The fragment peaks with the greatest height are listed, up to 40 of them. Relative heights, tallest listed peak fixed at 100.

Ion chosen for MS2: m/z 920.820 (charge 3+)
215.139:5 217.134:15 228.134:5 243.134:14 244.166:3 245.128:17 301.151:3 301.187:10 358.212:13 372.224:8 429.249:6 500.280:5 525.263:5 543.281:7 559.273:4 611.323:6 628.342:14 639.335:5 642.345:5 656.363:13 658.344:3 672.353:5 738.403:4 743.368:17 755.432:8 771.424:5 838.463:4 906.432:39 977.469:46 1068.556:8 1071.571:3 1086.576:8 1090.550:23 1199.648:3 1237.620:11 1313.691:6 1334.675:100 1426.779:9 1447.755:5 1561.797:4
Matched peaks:
y2+ +PK	244.166
y3+ +G	301.187
y4+ +A	372.224
y5+ +Q	500.280
y6+ +Q	628.342
y7+ +D	743.368
y8+ +Y	906.432
y9+ +A	977.469
y10+ +L	1090.550
y11+ +F	1237.620
y12+ +P	1334.675
y13+ +L	1447.755
y14+ +N	1561.797
b2+ +IE	243.134
b6+	656.363
b7+ +V	755.432
b10+ +TTE	1086.576
b11+ +I	1199.648
b12+ +N	1313.691
b13+ +L	1426.779
b6-NH3+	639.335
b7-NH3+	738.403
b8-H2O+	838.463
b10-H2O+	1068.556
a2+	215.139
internal-PF-CO	217.134
internal-IN	228.134
internal-PF	245.128
internal-SNV	301.151
internal-LPF	358.212
internal-PFLA	429.249
Suggested sequence: IELSNVVTTEINLPFLAYDQQAGPK
Chance of being right: 99%
Modifications: none | Molecular formula: C125H198N30O40 | Theoretical neutral mass: 2759.4382 Da | Intensity explained: 91% | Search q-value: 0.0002 | From protein: Chaperone protein DnaK (dnaK, A0A060HMF2) | Protein positions: 247-271

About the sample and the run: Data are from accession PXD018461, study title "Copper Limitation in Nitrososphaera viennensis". Sample species: Nitrososphaera viennensis EN76. Recorded for this sample: strain: EN76; material: cells; treatment: copper limitation (TETA chelator); time: 13 days; extract: TRIzol protein extract. Proteolysis: trypsin. These spectra were measured on Q Exactive Plus. Fragment peaks have been charge-reduced to 1+ wherever their charge could be determined.